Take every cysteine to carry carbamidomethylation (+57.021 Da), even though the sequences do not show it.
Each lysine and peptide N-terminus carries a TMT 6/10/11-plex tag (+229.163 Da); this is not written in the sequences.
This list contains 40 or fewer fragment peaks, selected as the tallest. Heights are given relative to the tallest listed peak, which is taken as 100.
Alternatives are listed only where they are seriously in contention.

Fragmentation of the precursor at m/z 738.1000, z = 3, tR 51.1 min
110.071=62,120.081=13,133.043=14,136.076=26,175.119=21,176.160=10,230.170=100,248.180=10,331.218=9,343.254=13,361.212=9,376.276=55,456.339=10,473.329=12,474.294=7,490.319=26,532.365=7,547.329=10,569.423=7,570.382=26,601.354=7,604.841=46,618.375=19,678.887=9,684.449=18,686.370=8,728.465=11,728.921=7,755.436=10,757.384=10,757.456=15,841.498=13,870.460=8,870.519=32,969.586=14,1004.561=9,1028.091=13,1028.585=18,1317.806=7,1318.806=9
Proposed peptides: {"AGHFDKEIVPVLVSSR": "90%"}
Modifications: only the fixed ones | Formula: C95[13C]8H168N24[15N]2O27 | Bond coverage: 4 of 15
Peak labels:
* 110.071 = imm. H
* 120.081 = imm. F
* 175.119 = y1
* 230.170 = cleaved tag
* 678.887 = b8^2
* 728.465 = y11^2
* 757.384 = b5
* 757.456 = y7

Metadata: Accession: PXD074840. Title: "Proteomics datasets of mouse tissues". The biological source of the sample is Mus musculus. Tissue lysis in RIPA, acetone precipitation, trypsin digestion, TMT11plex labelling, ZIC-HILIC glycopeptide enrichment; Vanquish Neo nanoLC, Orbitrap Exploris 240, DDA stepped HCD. Recorded for this sample: strain: C57BL/6N; sex: male and female mixed in TMT set. The enzyme used for digestion was trypsin. Acquisition details: instrument Orbitrap Exploris 240, fragmentation HCD.